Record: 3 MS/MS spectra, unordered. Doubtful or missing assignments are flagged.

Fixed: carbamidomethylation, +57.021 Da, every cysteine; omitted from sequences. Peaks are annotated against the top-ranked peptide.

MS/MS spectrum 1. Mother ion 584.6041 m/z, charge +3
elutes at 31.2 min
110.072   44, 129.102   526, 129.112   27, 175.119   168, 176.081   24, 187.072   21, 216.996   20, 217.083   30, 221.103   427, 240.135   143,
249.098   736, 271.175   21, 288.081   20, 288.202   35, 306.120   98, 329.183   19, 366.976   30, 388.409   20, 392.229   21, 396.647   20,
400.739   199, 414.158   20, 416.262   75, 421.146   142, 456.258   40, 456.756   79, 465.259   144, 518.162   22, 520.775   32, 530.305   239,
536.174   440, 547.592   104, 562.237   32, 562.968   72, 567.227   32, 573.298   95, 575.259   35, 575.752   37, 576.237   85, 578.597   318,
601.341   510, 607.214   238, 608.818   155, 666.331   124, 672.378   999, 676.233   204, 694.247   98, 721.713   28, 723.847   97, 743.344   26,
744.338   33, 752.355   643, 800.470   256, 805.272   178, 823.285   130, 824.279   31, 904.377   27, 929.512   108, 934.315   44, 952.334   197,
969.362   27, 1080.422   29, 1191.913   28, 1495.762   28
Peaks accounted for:
- y1, 175.119
- y2, 288.202
- y3, 416.262
- y4, 530.305
- y5, 601.341
- y6, 672.378
- y7, 800.470
- y7^2+, 400.739
- y8, 929.512
- y8^2+, 465.259
- y10^2+, 573.298
- y11^2+, 608.818
- y12^2+, 666.331
- y13^2+, 723.847
- y14^2+, 752.355
- y15^3+, 547.592
- b2, 249.098
- b3, 306.120
- b4, 421.146
- b5, 536.174
- b6, 607.214
- b7, 694.247
- b8, 823.285
- b9, 952.334
- b10, 1080.422
- b11^2+, 576.237
- y2-NH3, 271.175
- y7-NH3^2+, 392.229
- y8-H2O^2+, 456.258
- y9-H2O^2+, 520.775
- y14-H2O^2+, 743.344
- b5-H2O, 518.162
- b7-H2O, 676.233
- b8-H2O, 805.272
- b9-H2O, 934.315
- b11-H2O^2+, 567.227
- a2, 221.103
- precursor-H2O^3+, 578.597
- internal DA, 187.072
- internal SE, 217.083
- internal GDD, 288.081
- internal EKA, 329.183
- H immonium, 110.072
Candidate peptides: {"(pyro)-QHGDDASEEKAANQIR": "99%"}
Molecular formula: C70H110N24O29
Share of listed intensity explained: 86%
Observed mass: 1750.790 Da

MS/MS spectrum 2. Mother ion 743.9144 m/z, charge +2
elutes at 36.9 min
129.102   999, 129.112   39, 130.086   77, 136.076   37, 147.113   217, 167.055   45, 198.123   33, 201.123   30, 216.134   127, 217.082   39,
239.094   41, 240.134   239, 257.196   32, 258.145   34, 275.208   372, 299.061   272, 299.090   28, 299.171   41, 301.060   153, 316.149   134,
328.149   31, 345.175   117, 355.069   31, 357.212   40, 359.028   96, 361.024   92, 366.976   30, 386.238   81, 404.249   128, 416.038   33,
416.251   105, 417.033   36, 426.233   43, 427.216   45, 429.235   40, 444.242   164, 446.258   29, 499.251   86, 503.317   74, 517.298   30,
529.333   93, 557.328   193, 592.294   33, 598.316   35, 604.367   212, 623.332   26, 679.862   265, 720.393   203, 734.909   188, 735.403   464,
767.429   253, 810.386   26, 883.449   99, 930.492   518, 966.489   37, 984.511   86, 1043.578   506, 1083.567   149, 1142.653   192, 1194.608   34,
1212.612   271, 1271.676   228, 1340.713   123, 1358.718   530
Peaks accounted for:
- y1, 147.113
- y2, 275.208
- y3, 404.249
- y4, 503.317
- y5, 604.367
- y6, 767.429
- y7, 930.492
- y8, 1043.578
- y9, 1142.653
- y10, 1271.676
- y11, 1358.718
- y11^2+, 679.862
- b2, 216.134
- b3, 345.175
- b4, 444.242
- b5, 557.328
- b6, 720.393
- b7, 883.449
- b8, 984.511
- b9, 1083.567
- b10, 1212.612
- b11, 1340.713
- y1-H2O, 129.102
- y1-NH3, 130.086
- y2-H2O, 257.196
- y3-H2O, 386.238
- b2-H2O, 198.123
- b3-NH3, 328.149
- b4-H2O, 426.233
- b4-NH3, 427.216
- b8-H2O, 966.489
- b10-H2O, 1194.608
- a4, 416.251
- a5, 529.333
- precursor-H2O^2+, 734.909
- precursor-NH3^2+, 735.403
- internal TV, 201.123
- internal SE, 217.082
- internal EK-H2O, 240.134
- internal EK, 258.145
- internal SEV, 316.149
- internal VEK, 357.212
- internal SEVL, 429.235
- Y immonium, 136.076
Candidate peptides: {"KSEVLYYTVEKK": "99%"}
Molecular formula: C69H111N15O21
Share of listed intensity explained: 87%
Observed mass: 1485.814 Da

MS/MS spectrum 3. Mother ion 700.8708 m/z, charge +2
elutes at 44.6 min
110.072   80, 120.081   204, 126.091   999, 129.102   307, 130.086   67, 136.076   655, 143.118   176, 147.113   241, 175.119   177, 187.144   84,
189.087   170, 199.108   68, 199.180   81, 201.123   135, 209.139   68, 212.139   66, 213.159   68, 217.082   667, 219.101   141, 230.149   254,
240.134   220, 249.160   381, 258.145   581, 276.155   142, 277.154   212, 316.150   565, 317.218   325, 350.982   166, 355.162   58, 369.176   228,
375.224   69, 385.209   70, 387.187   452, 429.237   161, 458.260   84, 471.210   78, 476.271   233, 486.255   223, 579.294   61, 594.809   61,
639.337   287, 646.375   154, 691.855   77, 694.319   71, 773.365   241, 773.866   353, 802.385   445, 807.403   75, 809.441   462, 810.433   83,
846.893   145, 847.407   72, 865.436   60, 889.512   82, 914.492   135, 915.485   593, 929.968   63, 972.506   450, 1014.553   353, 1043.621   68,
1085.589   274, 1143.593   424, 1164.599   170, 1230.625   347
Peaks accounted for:
- y1, 147.113
- y2, 276.155
- y3, 375.224
- y4, 476.271
- y5, 639.337
- y7, 915.485
- y8, 1014.553
- y9, 1143.593
- y10, 1230.625
- b2, 258.145
- b3, 387.187
- b4, 486.255
- y1-H2O, 129.102
- y1-NH3, 130.086
- y4-H2O, 458.260
- b2-H2O, 240.134
- b3-H2O, 369.176
- a1, 143.118
- a2, 230.149
- internal SE-CO, 189.087
- internal TV, 201.123
- internal VL, 213.159
- internal SE, 217.082
- internal LY-CO, 249.160
- internal LY, 277.154
- internal SEV, 316.150
- internal SEVL, 429.237
- Y immonium, 136.076
Candidate peptides: {"(ac)-KSEVLYYTVEK": "60%", "K(ac)SEVLYYTVEK": "40%"}
The peaks do not settle the modification site.
Observed mass: 1399.727 Da

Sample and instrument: Source species: Homo sapiens. The proteins were cleaved with trypsin. The experiment used HCD for fragmentation.